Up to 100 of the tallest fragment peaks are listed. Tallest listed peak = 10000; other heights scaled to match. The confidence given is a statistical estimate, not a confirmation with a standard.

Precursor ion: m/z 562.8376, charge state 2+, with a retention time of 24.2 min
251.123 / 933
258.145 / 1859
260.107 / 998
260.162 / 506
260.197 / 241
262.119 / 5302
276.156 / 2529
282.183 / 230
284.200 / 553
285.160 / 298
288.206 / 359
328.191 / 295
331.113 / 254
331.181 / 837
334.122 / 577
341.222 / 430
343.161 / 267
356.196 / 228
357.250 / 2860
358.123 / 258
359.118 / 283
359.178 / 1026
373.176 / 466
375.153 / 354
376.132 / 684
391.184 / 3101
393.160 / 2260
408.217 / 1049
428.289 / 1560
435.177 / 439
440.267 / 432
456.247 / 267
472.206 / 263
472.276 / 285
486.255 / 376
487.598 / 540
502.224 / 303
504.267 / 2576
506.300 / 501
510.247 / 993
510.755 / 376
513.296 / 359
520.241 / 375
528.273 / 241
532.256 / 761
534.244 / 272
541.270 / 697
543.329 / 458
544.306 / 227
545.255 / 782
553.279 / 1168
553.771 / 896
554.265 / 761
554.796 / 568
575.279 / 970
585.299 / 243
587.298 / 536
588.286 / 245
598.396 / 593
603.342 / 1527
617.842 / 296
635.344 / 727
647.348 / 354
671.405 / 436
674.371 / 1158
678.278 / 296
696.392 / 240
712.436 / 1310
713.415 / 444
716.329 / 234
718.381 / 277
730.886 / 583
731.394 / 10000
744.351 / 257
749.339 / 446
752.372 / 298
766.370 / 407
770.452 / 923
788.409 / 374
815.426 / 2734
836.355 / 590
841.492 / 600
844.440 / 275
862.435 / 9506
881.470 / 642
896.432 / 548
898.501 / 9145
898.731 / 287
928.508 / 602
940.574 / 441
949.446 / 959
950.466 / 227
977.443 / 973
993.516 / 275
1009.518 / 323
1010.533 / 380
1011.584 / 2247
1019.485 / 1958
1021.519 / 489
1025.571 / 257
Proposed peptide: ILGENGIAPLK (confidence 0.99)
Mods: none
Monoisotopic mass: 1123.6601 Da
Mass error: +0.5 ppm
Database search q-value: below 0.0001
Protein: 4-vinyl reductase 4VR domain-containing protein (MXAN_6755, Q1CXK1)
Residues: 46-56
Organism: Myxococcus xanthus
Precursor neutral mass: 1123.661 Da
Peak identities: y2 260.197 | y3 357.250 | y4 428.289 | y6 598.396 | y7 712.436 | y8 841.492 | y9 898.501 | y10 1011.584 | y10++ 506.300 | b3 284.200 | y9-NH3 881.470 | int(IAP) 282.183 | int(NGIA) 356.196
Likely also present: NFMGAVIDEK [z=2] - b2 262.119 | y2 276.156 | y3 391.184 | b3 393.160 | y4 504.267 | y6 674.371 | y7 731.394 | y8 862.435 | b9 977.443

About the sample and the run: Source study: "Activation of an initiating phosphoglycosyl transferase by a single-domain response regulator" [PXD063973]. Sampled organism(s): Myxococcus xanthus DK 1622. Experimental condition: strain: DK1622 background; material: cells. The proteins had been digested by trypsin. Recorded with HCD fragmentation (instrument: Orbitrap Exploris 480).